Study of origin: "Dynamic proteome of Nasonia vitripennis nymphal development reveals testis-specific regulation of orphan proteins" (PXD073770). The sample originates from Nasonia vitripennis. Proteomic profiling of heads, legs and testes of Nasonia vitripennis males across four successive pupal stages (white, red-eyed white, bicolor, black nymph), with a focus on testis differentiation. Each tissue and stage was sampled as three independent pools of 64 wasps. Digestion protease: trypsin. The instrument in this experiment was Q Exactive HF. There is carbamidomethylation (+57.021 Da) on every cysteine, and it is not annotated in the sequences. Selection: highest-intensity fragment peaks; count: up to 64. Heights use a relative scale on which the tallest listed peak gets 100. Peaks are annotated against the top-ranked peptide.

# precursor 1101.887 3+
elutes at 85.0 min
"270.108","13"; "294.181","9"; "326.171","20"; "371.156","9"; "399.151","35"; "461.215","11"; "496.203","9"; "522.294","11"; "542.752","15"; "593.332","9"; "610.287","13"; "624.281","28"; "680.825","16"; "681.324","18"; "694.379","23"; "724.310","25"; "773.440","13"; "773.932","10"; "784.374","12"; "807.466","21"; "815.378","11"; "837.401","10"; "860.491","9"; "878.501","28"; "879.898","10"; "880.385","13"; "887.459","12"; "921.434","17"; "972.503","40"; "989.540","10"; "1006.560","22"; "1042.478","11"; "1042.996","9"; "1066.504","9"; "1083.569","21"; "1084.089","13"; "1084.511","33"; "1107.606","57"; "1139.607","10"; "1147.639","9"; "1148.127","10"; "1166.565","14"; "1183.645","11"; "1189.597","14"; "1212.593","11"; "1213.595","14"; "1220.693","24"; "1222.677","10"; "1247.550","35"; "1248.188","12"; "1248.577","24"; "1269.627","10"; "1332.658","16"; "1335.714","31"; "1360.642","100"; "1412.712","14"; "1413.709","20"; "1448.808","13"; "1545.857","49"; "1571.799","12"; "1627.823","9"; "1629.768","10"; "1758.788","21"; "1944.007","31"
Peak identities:
270.11,internal PGD
294.18,y2
326.17,internal PLD
399.15,internal PGDE
461.22,b8++
496.20,internal PGDEP
522.29,y4
542.75,b9++
593.33,y5
624.28,b10++
680.83,b11++
681.32,b11++ isotope
694.38,y6
773.44,y14++
784.37,b7
807.47,y7
815.38,b14++
860.49,y8-H2O
878.50,y8
879.90,b15++
921.43,b8
972.50,y18++
989.54,y9-NH3
1006.56,y9
1042.48,b18++
1066.50,b9-H2O
1084.51,b9
1107.61,y10
1213.60,b21++
1220.69,y11
1247.55,b10
1332.66,a11
1335.71,y12
1360.64,b11
1448.81,y13
1545.86,y14
1629.77,b14
1758.79,b15
1944.01,y18
Sequence: GHNFTVQHYYLPGDEPLDITQALTADLFK
Confidence in the match: 0.99
Modifications: none; Formula: C152H223N37O46; Share of listed intensity explained: 73%; Observed mass: 3302.639 Da